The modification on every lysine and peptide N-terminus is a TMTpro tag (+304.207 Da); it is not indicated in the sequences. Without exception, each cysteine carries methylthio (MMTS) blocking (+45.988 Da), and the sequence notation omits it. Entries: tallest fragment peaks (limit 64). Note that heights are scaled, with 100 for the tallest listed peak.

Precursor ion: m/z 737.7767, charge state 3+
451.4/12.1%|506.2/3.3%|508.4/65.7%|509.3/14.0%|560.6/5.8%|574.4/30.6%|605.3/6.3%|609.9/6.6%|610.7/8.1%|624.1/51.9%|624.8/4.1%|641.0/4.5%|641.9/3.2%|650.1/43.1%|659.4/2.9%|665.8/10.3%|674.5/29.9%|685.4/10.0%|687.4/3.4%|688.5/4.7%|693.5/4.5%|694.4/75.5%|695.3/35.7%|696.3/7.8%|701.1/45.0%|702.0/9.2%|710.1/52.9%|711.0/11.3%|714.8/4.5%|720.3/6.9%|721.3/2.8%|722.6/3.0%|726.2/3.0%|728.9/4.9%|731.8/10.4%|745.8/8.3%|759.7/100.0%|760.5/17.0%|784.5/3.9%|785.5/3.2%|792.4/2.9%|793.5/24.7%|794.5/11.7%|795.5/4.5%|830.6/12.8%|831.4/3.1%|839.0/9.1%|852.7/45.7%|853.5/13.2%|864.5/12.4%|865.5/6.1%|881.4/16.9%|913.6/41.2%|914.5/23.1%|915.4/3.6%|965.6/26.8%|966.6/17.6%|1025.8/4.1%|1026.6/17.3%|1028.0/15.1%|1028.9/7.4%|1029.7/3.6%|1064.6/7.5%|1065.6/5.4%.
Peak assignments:
* 451.4 = y1
* 508.4 = y2
* 694.4 = y3
* 793.5 = y4
* 864.5 = y5
* 965.6 = y6
* 1064.6 = y7
* 650.1 = y9 2+
* 685.4 = b4
* 784.5 = b5
* 913.6 = b6
* 574.4 = b8 2+
* 624.1 = b9 2+
* 674.5 = b10 2+
* 710.1 = b11 2+
* 759.7 = b12 2+
* 852.7 = b13 2+
* 881.4 = b14 2+
* 701.1 = b11-H2O 2+
* 731.8 = prec-H2O 3+
* 509.3 = y2 iso1
* 695.3 = y3 iso1
* 794.5 = y4 iso1
* 865.5 = y5 iso1
* 914.5 = b6 iso1
* 966.6 = y6 iso1
* 1065.6 = y7 iso1
Call: GPIIVEPHVTAVWGK (prob. 99%)
Elemental formula: C92[13C]14H169N21[15N]4O25; Calculated mass: 2210.3073 Da; Mass error: +0.5 ppm; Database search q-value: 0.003; Protein: Nectin-3 (NECTIN3, Q9NQS3); Residues: 58-72; Taxon: Homo sapiens; Precursor neutral mass: 2210.308 Da; Termini: one end was not made by the enzyme; Residues the ladder does not order: G1-I4, P7-H8

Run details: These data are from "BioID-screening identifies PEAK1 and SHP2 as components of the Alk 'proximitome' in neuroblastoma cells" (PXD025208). The sample was taken from Homo sapiens. Sample details: strain: neuroblastoma cell line expressing inducible ALK-BirA*; material: cells; extract: streptavidin pull-down of biotinylated proteins. The proteins were cleaved with trypsin. The peptide ions were fragmented by CID; the mass spectrometer was Orbitrap Fusion Lumos. Expect fragment mass errors of up to 0.5 m/z.